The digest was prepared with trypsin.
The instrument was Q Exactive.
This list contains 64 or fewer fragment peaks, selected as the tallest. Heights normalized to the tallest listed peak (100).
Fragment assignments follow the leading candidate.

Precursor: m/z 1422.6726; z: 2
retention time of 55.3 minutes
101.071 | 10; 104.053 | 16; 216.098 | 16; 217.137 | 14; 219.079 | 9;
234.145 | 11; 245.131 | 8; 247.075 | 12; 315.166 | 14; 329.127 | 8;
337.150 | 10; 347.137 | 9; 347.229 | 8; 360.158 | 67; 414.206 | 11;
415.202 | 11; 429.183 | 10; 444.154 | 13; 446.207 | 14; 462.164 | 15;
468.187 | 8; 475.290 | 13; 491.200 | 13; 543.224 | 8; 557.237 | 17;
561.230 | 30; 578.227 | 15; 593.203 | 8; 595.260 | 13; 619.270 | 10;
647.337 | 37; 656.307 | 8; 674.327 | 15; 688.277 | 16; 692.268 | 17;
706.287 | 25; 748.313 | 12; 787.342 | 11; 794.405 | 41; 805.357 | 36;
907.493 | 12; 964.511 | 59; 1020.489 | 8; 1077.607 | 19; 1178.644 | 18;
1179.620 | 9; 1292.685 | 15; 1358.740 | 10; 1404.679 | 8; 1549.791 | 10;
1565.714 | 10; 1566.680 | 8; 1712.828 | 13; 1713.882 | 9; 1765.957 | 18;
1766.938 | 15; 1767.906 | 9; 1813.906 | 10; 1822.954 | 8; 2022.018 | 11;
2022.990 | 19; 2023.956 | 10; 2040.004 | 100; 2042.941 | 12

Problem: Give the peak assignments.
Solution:
101.071 immonium Q
104.053 immonium M
216.098 SQ internal
217.137 a2
219.079 MS internal
234.145 y2
245.131 b2
247.075 DM internal
315.166 SQV internal
329.127 MSQ-H2O internal
347.137 MSQ internal
347.229 y3
360.158 b3
446.207 MSQV internal
462.164 DMSQ internal
475.290 y4
491.200 b4
578.227 b5
619.270 PETYQ internal
647.337 y6
688.277 b6-H2O
706.287 b6
748.313 PETYQE internal
787.342 b7-H2O
794.405 y7
805.357 b7
907.493 y8
964.511 y9
1020.489 y18 2+
1077.607 y10
1178.644 y11
1292.685 y12
1404.679 y13-NH3
1549.791 y14
1712.828 y15
1813.906 y16
2022.018 y18-H2O
2022.990 y18-NH3
2040.004 y18

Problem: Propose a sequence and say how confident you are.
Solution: MIDMSQVPETYQENTLGLFGDQLSK
Assignment confidence: secure, 99%

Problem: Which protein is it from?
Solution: S1C family serine protease (PV946_17635, A0AAP3YGY2), residues 352 to 376; it is shared, with other genes numbering 1.